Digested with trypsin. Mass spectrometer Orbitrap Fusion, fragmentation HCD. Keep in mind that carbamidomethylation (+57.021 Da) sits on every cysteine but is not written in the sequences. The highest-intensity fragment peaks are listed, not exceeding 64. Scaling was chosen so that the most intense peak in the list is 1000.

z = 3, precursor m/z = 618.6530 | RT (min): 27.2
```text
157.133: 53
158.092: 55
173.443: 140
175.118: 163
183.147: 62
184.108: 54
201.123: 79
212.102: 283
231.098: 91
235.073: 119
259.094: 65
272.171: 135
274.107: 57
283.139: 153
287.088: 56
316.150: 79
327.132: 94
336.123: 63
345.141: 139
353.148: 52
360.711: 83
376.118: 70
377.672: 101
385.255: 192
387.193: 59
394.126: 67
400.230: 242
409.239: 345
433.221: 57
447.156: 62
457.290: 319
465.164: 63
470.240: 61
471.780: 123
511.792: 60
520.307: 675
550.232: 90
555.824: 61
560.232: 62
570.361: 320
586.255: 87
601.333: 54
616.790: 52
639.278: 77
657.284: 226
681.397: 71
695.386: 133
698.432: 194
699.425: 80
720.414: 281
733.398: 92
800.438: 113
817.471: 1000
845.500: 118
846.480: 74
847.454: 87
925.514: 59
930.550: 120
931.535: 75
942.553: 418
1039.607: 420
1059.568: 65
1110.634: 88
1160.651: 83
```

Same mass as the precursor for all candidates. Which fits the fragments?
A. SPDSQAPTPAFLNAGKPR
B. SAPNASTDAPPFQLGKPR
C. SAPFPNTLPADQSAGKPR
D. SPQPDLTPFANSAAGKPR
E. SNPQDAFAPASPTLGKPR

B, that is, SAPNASTDAPPFQLGKPR. Tally of matched b and y ions: 4 for A, 11 for B, 3 for C, 4 for D and 4 for E.

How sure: secure
Marked peaks: y1-NH3 at 158.092; y1 at 175.118; y2 at 272.171; internal-APN at 283.139; b4-NH3 at 353.148; y4 at 457.290; internal-PPFQ at 470.240; y8++ at 471.780; y9-NH3++ at 511.792; y9++ at 520.307; y10++ at 555.824; y6-NH3 at 681.397; y6 at 698.432; y7 at 845.500; y8-NH3 at 925.514; y8 at 942.553; y9 at 1039.607; y10 at 1110.634